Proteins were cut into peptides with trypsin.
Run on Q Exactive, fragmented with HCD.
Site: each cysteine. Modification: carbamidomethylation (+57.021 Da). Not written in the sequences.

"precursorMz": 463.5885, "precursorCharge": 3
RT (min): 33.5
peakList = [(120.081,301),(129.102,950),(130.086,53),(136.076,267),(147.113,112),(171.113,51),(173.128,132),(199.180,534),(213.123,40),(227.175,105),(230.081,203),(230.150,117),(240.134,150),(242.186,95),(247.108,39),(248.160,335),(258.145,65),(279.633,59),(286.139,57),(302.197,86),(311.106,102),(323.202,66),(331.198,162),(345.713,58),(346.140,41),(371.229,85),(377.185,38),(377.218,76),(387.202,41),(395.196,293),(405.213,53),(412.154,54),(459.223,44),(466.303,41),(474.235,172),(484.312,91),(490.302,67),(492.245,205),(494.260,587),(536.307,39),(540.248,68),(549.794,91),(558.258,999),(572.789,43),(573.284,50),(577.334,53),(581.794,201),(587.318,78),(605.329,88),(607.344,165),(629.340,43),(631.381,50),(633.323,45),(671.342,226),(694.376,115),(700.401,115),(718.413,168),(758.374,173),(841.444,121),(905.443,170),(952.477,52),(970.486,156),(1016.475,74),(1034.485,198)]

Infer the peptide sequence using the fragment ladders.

Precursor: m/z 463.5885; charge: 3+; neutral mass: 1387.744 Da.

y series read C-terminus first; origin at water plus a proton (19.018):
y1 147.113: +128.095 = K
y2 248.160: +101.047 = T
y3 395.196: +147.036 = M(+15.99)
y4 558.258: +163.062 = Y
y5 671.342: +113.084 = L/I
y6 758.374: +87.032 = S
y7 905.443: +147.069 = F
y8 1034.485: +129.042 = E
The last y ion falls 354.27 short of MH+, which corresponds to a stretch of undetermined residues

Take a proton (1.007) as the start and read the b series from the N-terminus:
b2 227.175: +226.168 = a gap consistent with L/I + L/I
b4 484.312: +257.137 = a gap, perhaps E + K, or R + T
b5 631.381: +147.069 = F
b6 718.413: +87.032 = S

Joining the ladders at b 227.175 and y 1034.485: 128.10 = K

These singly charged ions give only part of the sequence: <226.168>KEFSLYM[Oxidation]TK. L stands for leucine or isoleucine, which have the same mass.

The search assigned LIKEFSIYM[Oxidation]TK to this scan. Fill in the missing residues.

226.168 Da is LI, whose residues add up to 226.168.
The peptide's calculated mass is 1387.742 Da.

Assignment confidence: near certain, 99%
Annotation: 120.081: F immonium, 129.102: y1-18, 130.086: y1-17, 136.076: Y immonium, 147.113: y1, 199.180: a2, 227.175: b2, 230.150: y2-18, 240.134: int(KE-18), 242.186: int(IK), 248.160: y2, 258.145: int(KE), 279.633: y4^2, 311.106: int(YM[Oxidation]), 331.198: y3-64, 371.229: int(IKE), 377.185: y3-18, 387.202: int(KEF-18), 395.196: y3, 405.213: int(KEF), 412.154: int(YM[Oxidation]T), 466.303: b4-18, 484.312: b4, 492.245: int(KEFS), 494.260: y4-64, 540.248: y4-18, 549.794: y9-64^2, 558.258: y4, 572.789: y9-18^2, 573.284: y9-17^2, 581.794: y9^2, 607.344: y5-64, 631.381: b5, 671.342: y5, 694.376: y6-64, 700.401: b6-18, 718.413: b6, 758.374: y6, 841.444: y7-64, 905.443: y7, 970.486: y8-64, 1016.475: y8-18, 1034.485: y8